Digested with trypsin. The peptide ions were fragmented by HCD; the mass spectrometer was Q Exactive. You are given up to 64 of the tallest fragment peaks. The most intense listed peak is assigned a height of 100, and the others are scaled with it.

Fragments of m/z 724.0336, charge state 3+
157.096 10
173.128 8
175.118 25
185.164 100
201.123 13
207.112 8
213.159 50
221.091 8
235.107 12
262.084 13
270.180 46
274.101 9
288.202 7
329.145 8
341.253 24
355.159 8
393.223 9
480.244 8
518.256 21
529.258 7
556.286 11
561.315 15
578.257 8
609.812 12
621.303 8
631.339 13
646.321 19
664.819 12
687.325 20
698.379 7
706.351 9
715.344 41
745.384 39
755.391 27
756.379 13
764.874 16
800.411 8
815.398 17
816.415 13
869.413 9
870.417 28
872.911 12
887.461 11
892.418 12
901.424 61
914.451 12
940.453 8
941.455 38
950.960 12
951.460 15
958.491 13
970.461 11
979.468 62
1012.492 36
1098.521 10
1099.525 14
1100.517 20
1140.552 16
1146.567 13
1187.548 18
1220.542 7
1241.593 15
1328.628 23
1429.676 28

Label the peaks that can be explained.
157.096: internal VG | 173.128: internal TV-CO | 175.118: y1 | 185.164: a2 | 201.123: internal TV | 213.159: b2 | 270.180: b3 | 274.101: internal GDT | 288.202: y2 | 329.145: internal GVGD | 561.315: y4 | 621.303: y11++ | 664.819: y12++ | 715.344: y13++ | 755.391: y6 | 764.874: y14++ | 815.398: y15++ | 870.417: y7 | 872.911: y16++ | 892.418: y17-H2O++ | 901.424: y17++ | 941.455: y8 | 950.960: y18++ | 951.460: y18++ isotope | 970.461: y19-H2O++ | 979.468: y19++ | 1012.492: y9 | 1140.552: y10 | 1241.593: y11 | 1328.628: y12 | 1429.676: y13

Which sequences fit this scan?
LVGVGDTVTSTQAADGHSWLR (almost certain, 99%)